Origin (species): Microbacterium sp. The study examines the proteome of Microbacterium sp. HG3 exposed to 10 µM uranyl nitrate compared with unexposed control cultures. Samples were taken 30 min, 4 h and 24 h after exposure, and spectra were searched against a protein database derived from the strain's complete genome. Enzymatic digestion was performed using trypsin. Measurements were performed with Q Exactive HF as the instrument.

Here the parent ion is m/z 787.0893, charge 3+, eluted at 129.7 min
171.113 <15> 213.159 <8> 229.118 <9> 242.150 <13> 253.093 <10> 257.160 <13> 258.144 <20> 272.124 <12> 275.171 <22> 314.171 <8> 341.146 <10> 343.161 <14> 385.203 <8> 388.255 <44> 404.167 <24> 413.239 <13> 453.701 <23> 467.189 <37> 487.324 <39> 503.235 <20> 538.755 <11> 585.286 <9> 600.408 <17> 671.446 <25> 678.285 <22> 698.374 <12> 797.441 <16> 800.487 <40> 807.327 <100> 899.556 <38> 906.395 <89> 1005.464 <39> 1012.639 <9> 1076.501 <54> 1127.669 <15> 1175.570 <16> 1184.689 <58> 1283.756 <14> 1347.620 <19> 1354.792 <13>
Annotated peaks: 807.327 b7; 906.395 b8; 1184.689 y11; 1076.501 b10; 388.255 y3; 800.487 y7; 487.324 y4; 1005.464 b9; 899.556 y8; 467.189 b4; 671.446 y6; 404.167 b7++; 453.701 b8++; 678.285 b6; 275.171 y2; 503.235 b9++; 258.144 y2-NH3; 1347.620 b13; 600.408 y5; 1175.570 b11; 171.113 int. VA; 1127.669 y10; 1283.756 y12; 343.161 int. NEV; 257.160 y2-H2O; 1354.792 y13; 413.239 int. LVEA; 242.150 int. LQ; 272.124 int. VGD; 538.755 b10++; 253.093 b2; 341.146 int. PNE; 229.118 int. EV; 1012.639 y9; 314.171 int. EAL; 213.159 int. LV
Putative peptide: HDVDPNEVVAVGDLVEALVLQK, 0.99
Mods: none | Chemical formula: C104H171N27O35 | Mass error: +1.3 ppm | Intensity explained: 95% | Backbone bonds with an ion: 17 of 21